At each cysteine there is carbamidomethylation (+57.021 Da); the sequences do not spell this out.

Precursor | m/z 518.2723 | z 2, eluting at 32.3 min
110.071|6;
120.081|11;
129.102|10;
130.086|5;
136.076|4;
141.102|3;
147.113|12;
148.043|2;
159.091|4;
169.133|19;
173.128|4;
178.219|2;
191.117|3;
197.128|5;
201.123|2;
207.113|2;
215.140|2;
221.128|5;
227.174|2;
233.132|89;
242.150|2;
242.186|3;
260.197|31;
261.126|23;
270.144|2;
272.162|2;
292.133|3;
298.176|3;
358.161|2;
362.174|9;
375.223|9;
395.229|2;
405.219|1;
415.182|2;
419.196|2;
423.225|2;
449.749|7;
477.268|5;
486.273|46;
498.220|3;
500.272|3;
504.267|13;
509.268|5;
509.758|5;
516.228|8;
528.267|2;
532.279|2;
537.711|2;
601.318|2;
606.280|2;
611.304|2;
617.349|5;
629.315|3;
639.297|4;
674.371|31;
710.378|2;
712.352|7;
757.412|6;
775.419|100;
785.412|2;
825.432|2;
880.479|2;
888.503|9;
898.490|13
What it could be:
#1 M(ox)ITGLEDLK	very strong
Mods: oxidation on M1
Molecular formula: C44H78N10O16S
Calculated mass: 1034.5318 Da
Precursor error: -1.7 ppm
Matched intensity: 76%
Order taken from the database: none
Ions assigned:
129.102  y1-H2O
130.086  y1-NH3
147.113  y1
197.128  b2-CH4SO
215.140  int. IT
233.132  a2
242.186  y2-H2O
260.197  y2
261.126  b2
272.162  int. ITG
298.176  b3-CH4SO
358.161  int. LED
362.174  b3
375.223  y3
415.182  int. GLED
419.196  b4
486.273  precursor-CH4SO++
504.267  y4
509.268  precursor-H2O++
509.758  precursor-NH3++
532.279  b5
617.349  y5
674.371  y6
712.352  b7-CH4SO
757.412  y7-H2O
775.419  y7
825.432  b8-CH4SO
888.503  y8

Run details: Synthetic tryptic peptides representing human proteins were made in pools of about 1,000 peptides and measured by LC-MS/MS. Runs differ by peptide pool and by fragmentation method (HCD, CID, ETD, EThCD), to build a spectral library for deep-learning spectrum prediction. Experimental condition: run type: standard; material: synthetic tryptic peptide pool. The peptide ions were fragmented by HCD; the mass spectrometer was Orbitrap Fusion ETD. No biological sample was used; the peptides were synthesised.